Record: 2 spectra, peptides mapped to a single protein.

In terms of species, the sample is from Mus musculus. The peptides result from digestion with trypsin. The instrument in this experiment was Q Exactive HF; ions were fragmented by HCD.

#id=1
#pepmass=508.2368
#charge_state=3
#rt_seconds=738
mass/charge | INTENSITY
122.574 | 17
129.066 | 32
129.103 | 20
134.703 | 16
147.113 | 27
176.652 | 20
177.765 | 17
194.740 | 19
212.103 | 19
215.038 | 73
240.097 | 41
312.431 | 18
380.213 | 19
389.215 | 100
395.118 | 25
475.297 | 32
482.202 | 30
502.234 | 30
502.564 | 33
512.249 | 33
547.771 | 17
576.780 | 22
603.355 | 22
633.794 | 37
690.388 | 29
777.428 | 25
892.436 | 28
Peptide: QQDGAMDSSQTRAK
Match confidence: high
Not ruled out: none
Fragment matches:
| m/z | ion |
|---|---|
| 147.113 | y(1) |
| 475.297 | y(4) |
| 603.355 | y(5) |
| 690.388 | y(6) |
| 777.428 | y(7) |
| 389.215 | y(7)(2+) |
| 892.436 | y(8) |
| 512.249 | y(9)(2+) |
| 547.771 | y(10)(2+) |
| 633.794 | y(12)(2+) |
| 129.103 | y(1)-18 |
| 380.213 | y(7)-18(2+) |
| 240.097 | b(2)-17 |
| 482.202 | b(5)-18 |
| 502.234 | precursor-18(3+) |
| 502.564 | precursor-17(3+) |
| 129.066 | int(GA) |

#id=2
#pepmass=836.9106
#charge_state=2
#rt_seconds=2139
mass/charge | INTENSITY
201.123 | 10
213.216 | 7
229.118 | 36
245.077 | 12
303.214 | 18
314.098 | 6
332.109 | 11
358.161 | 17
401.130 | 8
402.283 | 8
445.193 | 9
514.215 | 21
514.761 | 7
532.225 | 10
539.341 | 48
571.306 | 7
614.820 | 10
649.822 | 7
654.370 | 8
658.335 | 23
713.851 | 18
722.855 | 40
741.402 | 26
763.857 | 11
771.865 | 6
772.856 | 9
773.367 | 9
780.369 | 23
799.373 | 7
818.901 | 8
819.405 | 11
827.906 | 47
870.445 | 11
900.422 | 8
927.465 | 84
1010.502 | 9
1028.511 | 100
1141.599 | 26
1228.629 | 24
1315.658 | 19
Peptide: IDESSLTGESDHVRK
Match confidence: high
Not ruled out: none
Fragment matches:
| m/z | ion |
|---|---|
| 303.214 | y(2) |
| 402.283 | y(3) |
| 539.341 | y(4) |
| 654.370 | y(5) |
| 741.402 | y(6) |
| 870.445 | y(7) |
| 927.465 | y(8) |
| 1028.511 | y(9) |
| 514.761 | y(9)(2+) |
| 1141.599 | y(10) |
| 571.306 | y(10)(2+) |
| 1228.629 | y(11) |
| 614.820 | y(11)(2+) |
| 1315.658 | y(12) |
| 658.335 | y(12)(2+) |
| 722.855 | y(13)(2+) |
| 780.369 | y(14)(2+) |
| 229.118 | b(2) |
| 358.161 | b(3) |
| 445.193 | b(4) |
| 532.225 | b(5) |
| 763.857 | b(14)(2+) |
| 1010.502 | y(9)-18 |
| 649.822 | y(12)-17(2+) |
| 713.851 | y(13)-18(2+) |
| 514.215 | b(5)-18 |
| 201.123 | a(2) |
| 827.906 | precursor-18(2+) |
| 245.077 | int(DE) |
| 314.098 | int(DES-18) |
| 332.109 | int(DES) |

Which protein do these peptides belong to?
Calcium-transporting ATPase (Atp2b3, Q0VF55).

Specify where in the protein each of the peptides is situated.
IDESSLTGESDHVRK (239-253), QQDGAMDSSQTRAK (308-321).

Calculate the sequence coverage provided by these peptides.
A total of 29 of 1220 residues (2%).